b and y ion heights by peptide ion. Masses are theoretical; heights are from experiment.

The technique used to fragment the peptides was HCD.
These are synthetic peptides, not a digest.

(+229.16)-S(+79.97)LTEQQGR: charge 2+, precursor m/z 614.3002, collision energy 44
175.12 100 y1
232.14 23 y2
360.20 19 y3
397.17 23 b1
488.26 69 y4
617.30 22 y5
718.35 36 y6
740.34 5 b4
831.43 32 y7

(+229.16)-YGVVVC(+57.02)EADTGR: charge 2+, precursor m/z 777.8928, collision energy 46
175.12 60 y1
232.14 15 y2
333.19 100 y3
393.23 29 b1
448.22 5 y4
450.26 68 b2
519.25 12 y5
549.32 80 b3
648.39 53 b4
747.46 15 b5
808.33 4 y7
907.39 2 y8
907.49 2 b6
1006.46 2 y9
1036.53 1 b7
1162.55 2 y11

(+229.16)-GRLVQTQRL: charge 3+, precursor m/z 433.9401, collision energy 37
132.10 16 y1
222.15 69 b2++
278.69 12 b3++
287.19 12 b1
288.20 12 y2
328.23 16 b4++
392.26 34 b5++
416.26 19 y3
442.78 28 b6++
506.81 47 b7++
507.31 66 y8++
517.31 100 y4
645.37 59 y5
655.45 3 b4
744.44 28 y6
857.52 9 y7

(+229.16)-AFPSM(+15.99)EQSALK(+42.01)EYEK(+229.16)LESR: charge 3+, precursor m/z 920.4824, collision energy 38
175.12 23 y1
262.15 56 y2
301.21 100 b1
391.19 9 y3
431.27 13 y5++
448.28 91 b2
504.28 10 y4
545.33 4 b3
577.32 11 y7++
632.36 18 b4
641.85 4 y8++
726.90 5 y9++
779.40 6 b5
783.44 6 y10++
818.96 5 y11++
861.54 8 y5
908.44 6 b6
926.50 4 y13++
991.03 2 y14++
1153.64 10 y7
1156.59 3 y17++
1282.68 9 y8
1452.79 6 y9
1565.87 4 y10

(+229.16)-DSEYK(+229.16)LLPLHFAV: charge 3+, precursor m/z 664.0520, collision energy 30
189.12 2 y2
336.19 4 y3
345.20 2 b1
473.25 8 y4
541.30 10 b5++
561.27 2 b3
597.84 22 b6++
654.38 82 b7++
683.39 5 y6
702.91 10 b8++
759.45 100 b9++
827.98 12 b10++

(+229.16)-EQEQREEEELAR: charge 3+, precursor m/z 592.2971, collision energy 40
175.12 100 y1
246.16 16 y2
309.17 1 y5++
359.21 18 b1
359.24 19 y3
450.74 11 b5++
487.27 40 b2
488.28 32 y4
515.26 6 b6++
516.26 5 y8++
579.78 16 b7++
580.29 46 y9++
616.31 44 b3
617.33 36 y5
644.30 34 b8++
644.81 21 y10++
708.84 78 y11++
744.37 11 b4
746.37 22 y6
765.37 16 b10++
800.89 14 b11++
875.41 23 y7
1416.64 3 b9

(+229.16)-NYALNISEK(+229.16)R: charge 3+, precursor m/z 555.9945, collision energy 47
175.12 69 y1
266.69 33 y2++
331.21 5 y3++
344.21 93 b1
374.73 3 y4++
431.27 4 y5++
488.29 3 y6++
507.28 98 b2
532.38 14 y2
544.83 4 y7++
578.31 100 b3
580.35 7 y8++
661.42 2 y3
661.89 5 y9++
691.40 36 b4
746.43 5 b9++
748.45 8 y4
805.44 29 b5
861.54 4 y5
918.52 4 b6
975.58 8 y6
1088.66 5 y7
1134.60 2 b8
1159.70 3 y8
1322.76 1 y9

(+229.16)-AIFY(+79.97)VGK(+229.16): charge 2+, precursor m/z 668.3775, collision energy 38
301.21 100 b1
376.28 33 y1
414.29 74 b2
433.30 52 y2
461.74 2 y5++
532.37 33 y3
561.36 34 b3
775.40 18 y4
804.39 28 b4
903.46 19 b5
922.46 37 y5
960.48 7 b6
1035.55 22 y6

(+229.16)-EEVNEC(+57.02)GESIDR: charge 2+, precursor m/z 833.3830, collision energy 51
175.12 100 y1
290.15 8 y2
359.21 68 b1
403.23 3 y3
483.20 1 y8++
488.26 91 b2
490.26 11 y4
587.32 27 b3
619.30 1 y5
676.33 3 y6
701.37 26 b4
830.41 9 b5
836.36 2 y7
990.44 1 b6
1047.46 1 b7

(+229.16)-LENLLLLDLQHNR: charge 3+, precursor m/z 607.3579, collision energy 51
175.12 12 y1
289.16 7 y2
343.25 24 b1
426.22 8 y3
472.30 50 b2
554.28 5 y4
586.34 100 b3
667.36 12 y5
699.42 30 b4
782.39 5 y6
812.51 7 b5
895.47 3 y7
1008.56 1 y8